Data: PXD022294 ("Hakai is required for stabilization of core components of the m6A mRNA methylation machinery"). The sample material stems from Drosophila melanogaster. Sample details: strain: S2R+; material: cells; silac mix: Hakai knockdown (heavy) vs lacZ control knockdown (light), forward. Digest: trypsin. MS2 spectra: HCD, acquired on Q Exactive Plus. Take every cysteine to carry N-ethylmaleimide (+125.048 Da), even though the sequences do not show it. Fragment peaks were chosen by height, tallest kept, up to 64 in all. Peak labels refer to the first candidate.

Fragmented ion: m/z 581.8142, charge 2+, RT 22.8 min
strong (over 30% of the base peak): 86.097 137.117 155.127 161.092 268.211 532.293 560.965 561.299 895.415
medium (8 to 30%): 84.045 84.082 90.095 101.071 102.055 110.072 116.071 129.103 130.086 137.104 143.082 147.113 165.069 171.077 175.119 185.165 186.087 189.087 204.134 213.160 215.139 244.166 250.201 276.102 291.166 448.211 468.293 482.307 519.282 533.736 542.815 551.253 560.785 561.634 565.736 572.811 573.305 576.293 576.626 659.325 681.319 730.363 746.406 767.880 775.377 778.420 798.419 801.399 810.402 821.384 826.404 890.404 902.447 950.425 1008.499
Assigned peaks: 155.127 is y(1) +K[Label:13C(6)15N(2)]; 268.211 is y(2) +L; 482.307 is y(4) +VD; 681.319 is b(6); 895.415 is b(8) +VD; 448.211 is b(8) 2+; 1008.499 is b(9) +L; 137.117 is y(1)-H2O; 250.201 is y(2)-H2O; 572.811 is parent-H2O 2+; 573.305 is parent-NH3 2+; 84.045 is E-H2O immonium; 86.097 is L/I immonium; 102.055 is E immonium
Proposed sequence: VNR[Label:13C(6)15N(4)]GEDVDLK[Label:13C(6)15N(2)] (confidence 40%)
Observed mass: 1161.614 Da